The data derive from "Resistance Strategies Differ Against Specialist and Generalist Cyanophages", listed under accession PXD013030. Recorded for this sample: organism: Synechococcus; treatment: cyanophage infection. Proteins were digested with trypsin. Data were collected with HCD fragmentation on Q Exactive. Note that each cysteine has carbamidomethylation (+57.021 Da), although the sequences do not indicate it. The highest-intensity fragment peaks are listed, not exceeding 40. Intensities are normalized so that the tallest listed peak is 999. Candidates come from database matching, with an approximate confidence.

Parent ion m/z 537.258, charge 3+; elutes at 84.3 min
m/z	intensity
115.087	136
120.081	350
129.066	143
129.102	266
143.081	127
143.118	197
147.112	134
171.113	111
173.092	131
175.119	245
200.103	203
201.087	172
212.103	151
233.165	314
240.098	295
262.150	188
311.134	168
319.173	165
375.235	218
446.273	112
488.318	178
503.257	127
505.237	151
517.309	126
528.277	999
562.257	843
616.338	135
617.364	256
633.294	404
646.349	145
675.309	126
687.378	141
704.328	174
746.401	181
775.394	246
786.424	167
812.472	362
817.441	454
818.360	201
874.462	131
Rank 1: AAGATGYTVNAAGGEGSR
Match confidence: 0.99
Modifications: none | Chemical formula: C65H104N22O26 | Intensity explained: 29% | Backbone bonds with an ion: 9 of 17 | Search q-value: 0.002 | Residues whose order the peaks leave open: A4-N10, G14-E15
Explained peaks: 175.119 [y1]; 262.150 [y2]; 319.173 [y3]; 505.237 [y5]; 562.257 [y6]; 633.294 [y7]; 704.328 [y8]; 143.081 [b2]; 200.103 [b3]; 675.309 [b8-H2O]; 115.087 [a2]